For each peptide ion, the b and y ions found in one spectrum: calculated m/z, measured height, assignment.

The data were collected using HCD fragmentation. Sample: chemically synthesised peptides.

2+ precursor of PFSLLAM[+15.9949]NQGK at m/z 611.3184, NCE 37
147.1128 → 8.00 <y1>
204.1343 → 21.00 <y2>
245.1284 → 100.00 <b2>
332.1605 → 96.00 <b3>
332.1928 → 14.00 <y3>
445.2445 → 18.99 <b4>
446.2358 → 54.98 <y4>
558.3286 → 4.00 <b5>
593.2712 → 32.01 <y5>
629.3657 → 4.00 <b6>
664.3083 → 52.98 <y6>
777.3923 → 33.01 <y7>
890.4764 → 14.00 <y8>
977.5084 → 31.01 <y9>
1124.5769 → 11.00 <y10>

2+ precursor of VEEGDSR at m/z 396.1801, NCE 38
175.1190 → 13.00 <y1>
229.1183 → 11.00 <b2>
262.1510 → 100.00 <y2>
377.1779 → 3.00 <y3>
434.1994 → 15.00 <y4>
563.2420 → 25.00 <y5>
692.2845 → 18.99 <y6>

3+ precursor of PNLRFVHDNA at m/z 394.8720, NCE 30
204.0979 → 13.43 <y2>
212.1030 → 26.86 <b2>
241.1477 → 2.98 <b4^2>
314.6819 → 8.95 <b5^2>
319.1248 → 4.48 <y3>
325.1870 → 4.48 <b3>
364.2161 → 10.45 <b6^2>
429.7145 → 1.49 <y7^2>
432.7456 → 56.74 <b7^2>
456.1837 → 7.46 <y4>
481.2881 → 8.95 <b4>
486.2565 → 7.46 <y8^2>
490.2591 → 100.00 <b8^2>
543.2780 → 26.86 <y9^2>
547.2805 → 11.94 <b9^2>
628.3566 → 13.43 <b5>
727.4250 → 53.71 <b6>

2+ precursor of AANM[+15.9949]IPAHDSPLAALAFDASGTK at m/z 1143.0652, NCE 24
305.1819 → 11.54 <y3>
392.2140 → 11.54 <y4>
404.1598 → 38.45 <b4>
463.2511 → 46.14 <y5>
517.2439 → 69.24 <b5>
578.2780 → 26.93 <y6>
614.2966 → 11.54 <b6>
685.3338 → 11.54 <b7>
725.3464 → 19.23 <y7>
796.3835 → 19.23 <y8>
822.3927 → 26.93 <b8>
884.9468 → 92.29 <y18^2>
909.4677 → 15.38 <y9>
911.9432 → 11.54 <b18^2>
937.4196 → 23.07 <b9>
941.4889 → 11.54 <y19^2>
980.5048 → 15.38 <y10>
1015.0066 → 15.38 <y20^2>
1024.4517 → 15.38 <b10>
1070.0125 → 11.54 <b22^2>
1072.0281 → 19.23 <y21^2>
1234.5885 → 11.54 <b12>
1261.6787 → 23.07 <y13>
1305.6256 → 15.38 <b13>
1348.7107 → 30.76 <y14>
1463.7377 → 19.23 <y15>
1489.7468 → 15.38 <b15>
1560.7839 → 11.54 <b16>
1600.7965 → 15.38 <y16>
1707.8523 → 7.69 <b17>
1768.8865 → 100.00 <y18>
1822.8793 → 11.54 <b18>
1980.9484 → 11.54 <b20>

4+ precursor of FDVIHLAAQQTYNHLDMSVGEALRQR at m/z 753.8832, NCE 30
175.1190 → 12.50 <y1>
263.1026 → 50.00 <b2>
322.2036 → 18.75 <y5^2>
362.1711 → 81.25 <b3>
475.2551 → 12.50 <b4>
498.2691 → 6.25 <b9^2>
504.5964 → 25.00 <y13^3>
542.6107 → 12.50 <y14^3>
573.8060 → 37.50 <y10^2>
596.9651 → 12.50 <y15^3>
612.3140 → 50.00 <b5>
630.6478 → 12.50 <y16^3>
631.3195 → 81.25 <y11^2>
673.3339 → 6.25 <y17^3>
687.8616 → 68.75 <y12^2>
725.3981 → 50.00 <b6>
739.6992 → 37.50 <y19^3>
756.3910 → 56.25 <y13^2>
763.3782 → 81.25 <y20^3>
796.4352 → 25.00 <b7>
801.0729 → 56.25 <y21^3>
813.4125 → 68.75 <y14^2>
819.9048 → 12.50 <b14^2>
846.7592 → 100.00 <y22^3>
867.4723 → 18.75 <b8>
884.4539 → 18.75 <y23^3>
894.9442 → 56.25 <y15^2>
945.4680 → 43.75 <y16^2>
995.5309 → 12.50 <b9>
1009.4973 → 31.25 <y17^2>
1073.5265 → 12.50 <y18^2>
1109.0450 → 12.50 <y19^2>
1144.5636 → 25.00 <y20^2>
1201.1057 → 12.50 <y21^2>

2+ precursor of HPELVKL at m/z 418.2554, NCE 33
132.1019 → 46.00 <y1>
235.1190 → 100.00 <b2>
260.1969 → 66.99 <y2>
349.7260 → 23.00 <y6^2>
352.7081 → 7.00 <b6^2>
359.2653 → 18.01 <y3>
364.1616 → 24.00 <b3>
472.3493 → 8.00 <y4>
477.2456 → 81.98 <b4>
576.3140 → 66.99 <b5>
601.3920 → 9.00 <y5>
698.4447 → 37.01 <y6>
704.4090 → 17.00 <b6>